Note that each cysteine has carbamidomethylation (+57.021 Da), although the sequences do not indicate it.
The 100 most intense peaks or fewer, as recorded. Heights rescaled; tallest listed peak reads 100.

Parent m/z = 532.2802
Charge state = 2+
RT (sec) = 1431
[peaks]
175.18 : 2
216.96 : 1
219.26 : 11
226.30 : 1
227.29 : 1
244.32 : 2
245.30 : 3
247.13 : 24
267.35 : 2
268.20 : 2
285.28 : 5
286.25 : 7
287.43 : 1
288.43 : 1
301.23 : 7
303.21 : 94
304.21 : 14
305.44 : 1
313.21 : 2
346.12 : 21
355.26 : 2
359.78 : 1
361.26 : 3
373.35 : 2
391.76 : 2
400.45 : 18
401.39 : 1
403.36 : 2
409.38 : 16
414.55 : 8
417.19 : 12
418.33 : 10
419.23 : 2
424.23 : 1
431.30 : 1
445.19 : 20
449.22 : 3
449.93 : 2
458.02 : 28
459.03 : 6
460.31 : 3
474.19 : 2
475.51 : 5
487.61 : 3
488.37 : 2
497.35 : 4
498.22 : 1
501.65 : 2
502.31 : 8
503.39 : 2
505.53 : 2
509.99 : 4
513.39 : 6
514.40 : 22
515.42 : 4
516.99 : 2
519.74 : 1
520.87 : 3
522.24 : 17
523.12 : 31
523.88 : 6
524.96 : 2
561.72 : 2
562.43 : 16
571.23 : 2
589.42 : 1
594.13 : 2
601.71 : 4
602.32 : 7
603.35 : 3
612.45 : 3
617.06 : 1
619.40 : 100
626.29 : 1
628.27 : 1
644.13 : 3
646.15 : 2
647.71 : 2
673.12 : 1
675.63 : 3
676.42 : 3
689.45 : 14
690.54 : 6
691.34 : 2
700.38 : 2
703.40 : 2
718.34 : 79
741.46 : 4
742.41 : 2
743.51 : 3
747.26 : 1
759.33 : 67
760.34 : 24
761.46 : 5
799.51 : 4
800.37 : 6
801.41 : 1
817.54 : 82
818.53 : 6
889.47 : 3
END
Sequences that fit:
- VFVVGSNGER [confident]
Mods: none
Monoisotopic mass: 1062.5458 Da
Precursor error: +0.0 ppm
Share of listed intensity explained: 51%
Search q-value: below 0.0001
Measured neutral mass: 1062.546 Da
Interpreted peaks: a2 = 219.26 | b2 = 247.13 | y2-18 = 286.25 | b3 = 346.12 | y3 = 361.26 | y8-18^2 = 400.45 | y8^2 = 409.38 | a4 = 417.19 | b4 = 445.19 | b5 = 502.31 | b5 isotope = 503.39 | precursor-18^2 = 523.12 | y5 = 562.43 | y6-17 = 602.32 | y6-17 isotope = 603.35 | y6 = 619.40 | y7-18 = 700.38 | y7 = 718.34 | b8-17 = 743.51 | y8-17 = 800.37 | y8-17 isotope = 801.41 | y8 = 817.54 | y8 isotope = 818.53 | b9 = 889.47

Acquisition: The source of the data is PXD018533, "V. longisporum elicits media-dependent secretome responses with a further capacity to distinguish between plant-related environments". The sample derives from Verticillium longisporum. Supernatant proteins precipitated with TCA/acetone, separated by 12% SDS-PAGE, lanes cut into ten slices, in-gel trypsin digestion; C18 PepMap nano-LC with LTQ Velos Pro MS/MS; Proteome Discoverer Sequest/Mascot search, spectral counting. Sample details: strain: Vl43; material: culture supernatant (exoproteome); medium: simulated xylem medium; time: 4 days in test medium after 4 days pre-culture. Enzyme: trypsin. Mass spectrometer: LTQ Orbitrap Velos. Fragmentation method: CID. Fragment tolerance: 0.5 m/z.